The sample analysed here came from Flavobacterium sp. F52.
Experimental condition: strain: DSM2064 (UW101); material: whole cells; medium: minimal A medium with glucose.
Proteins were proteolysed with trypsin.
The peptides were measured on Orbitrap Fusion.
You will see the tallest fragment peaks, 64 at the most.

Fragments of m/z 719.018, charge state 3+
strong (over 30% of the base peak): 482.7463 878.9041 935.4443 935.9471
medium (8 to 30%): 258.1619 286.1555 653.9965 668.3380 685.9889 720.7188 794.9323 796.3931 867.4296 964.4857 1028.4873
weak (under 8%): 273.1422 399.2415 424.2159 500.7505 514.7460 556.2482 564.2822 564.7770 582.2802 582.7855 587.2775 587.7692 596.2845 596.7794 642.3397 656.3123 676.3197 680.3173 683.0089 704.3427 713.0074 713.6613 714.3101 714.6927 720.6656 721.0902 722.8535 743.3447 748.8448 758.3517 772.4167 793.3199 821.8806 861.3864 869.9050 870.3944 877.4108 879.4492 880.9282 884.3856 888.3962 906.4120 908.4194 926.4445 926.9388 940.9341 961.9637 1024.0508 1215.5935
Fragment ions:
y4: 424.22
y6: 668.34
y8: 796.39
y9: 867.43
y10: 964.49
y10^2: 482.75
y11^2: 564.28
y13^2: 676.32
y15^2: 821.88
y16^2: 878.90
y17^2: 935.44
y18^3: 685.99
b2: 286.16
b3: 399.24
b8: 1028.49
b8^2: 514.75
b9^2: 596.28
b11^2: 680.32
y14-H2O^2: 748.84
y16-H2O^2: 869.91
y16-NH3^2: 870.39
y17-H2O^2: 926.44
y17-NH3^2: 926.94
b9-H2O^2: 587.28
b9-NH3^2: 587.77
a2: 258.16
precursor-H2O^3: 713.01
y17^2 iso1: 935.95
Rank 1: VWINQYHSYPAGAPFGGYK (0.99)
Elemental formula: C104H139N25O26 | Calculated monoisotopic mass: 2154.0323 Da | Share of listed intensity explained: 73% | Backbone bonds with an ion: 11 of 18 | Residues whose order the peaks leave open: Q5-Y6, H7-S8, G12-A13, P14-F15, G16-K19